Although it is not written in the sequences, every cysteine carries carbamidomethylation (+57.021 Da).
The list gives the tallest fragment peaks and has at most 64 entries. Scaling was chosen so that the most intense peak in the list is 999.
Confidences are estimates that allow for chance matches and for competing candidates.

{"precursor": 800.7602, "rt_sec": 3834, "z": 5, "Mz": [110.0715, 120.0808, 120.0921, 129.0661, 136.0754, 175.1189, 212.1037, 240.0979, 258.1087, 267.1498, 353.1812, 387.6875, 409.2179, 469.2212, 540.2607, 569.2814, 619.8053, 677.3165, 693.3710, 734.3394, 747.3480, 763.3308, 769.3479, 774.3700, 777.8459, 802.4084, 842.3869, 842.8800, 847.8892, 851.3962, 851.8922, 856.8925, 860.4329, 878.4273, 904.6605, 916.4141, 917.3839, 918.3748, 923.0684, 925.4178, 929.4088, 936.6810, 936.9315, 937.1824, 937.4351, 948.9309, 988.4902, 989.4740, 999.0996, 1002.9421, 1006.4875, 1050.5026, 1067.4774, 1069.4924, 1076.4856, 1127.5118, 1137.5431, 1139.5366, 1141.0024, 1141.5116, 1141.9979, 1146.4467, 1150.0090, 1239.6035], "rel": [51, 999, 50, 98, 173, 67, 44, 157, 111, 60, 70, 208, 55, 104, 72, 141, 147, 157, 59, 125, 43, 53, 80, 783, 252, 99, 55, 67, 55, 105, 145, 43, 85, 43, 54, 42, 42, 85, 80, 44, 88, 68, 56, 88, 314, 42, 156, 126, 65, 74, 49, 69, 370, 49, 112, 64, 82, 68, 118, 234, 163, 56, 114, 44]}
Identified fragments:
110.0715,imm H
120.0808,imm F
136.0754,imm Y
175.1189,y1
240.0979,b2-H2O
258.1087,b2
353.1812,b3-H2O
387.6875,y6++
409.2179,y3
469.2212,y7++
540.2607,y4
569.2814,y9++
619.8053,y10++
677.3165,y5
734.3394,y12++
747.3480,b6-H2O
763.3308,y18+++
769.3479,y13-NH3++
774.3700,y6
777.8459,y13++
842.3869,y14-H2O++
842.8800,y14-NH3++
847.8892,b14-H2O++
851.3962,y14++
851.8922,y14++ 13C
856.8925,b14++
860.4329,b7-H2O
878.4273,b7
916.4141,y15-NH3++
929.4088,b15-H2O++
937.4351,y7
988.4902,b8-H2O
989.4740,b8-NH3
1002.9421,b16-H2O++
1006.4875,b8
1050.5026,y8
1067.4774,b17-H2O++
1076.4856,b17++
1137.5431,y9
1141.0024,b18-H2O++
1141.5116,b18-NH3++
1150.0090,b18++
Likeliest peptide: EQLQEHLQPMPEHDYFEFFSNDTSLYPHMYAR (0.99)
Modifications: none
Calculated monoisotopic mass: 3998.7669 Da
Precursor mass error: -0.6 ppm
Explained intensity: 81%
Bonds covered: 17 of 31
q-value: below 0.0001
Protein match: Regulator of nonsense transcripts 3B (UPF3B, Q9BZI7)
Location: 65-96

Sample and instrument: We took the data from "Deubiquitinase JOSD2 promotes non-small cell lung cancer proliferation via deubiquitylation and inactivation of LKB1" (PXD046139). Sample from Homo sapiens. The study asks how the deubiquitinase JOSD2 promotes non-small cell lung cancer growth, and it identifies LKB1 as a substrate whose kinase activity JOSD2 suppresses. Conditions of this sample: material: cell lysate affinity pull-down. The protein sample was treated with trypsin for digestion. Spectra from Q Exactive Plus, fragmentation method HCD.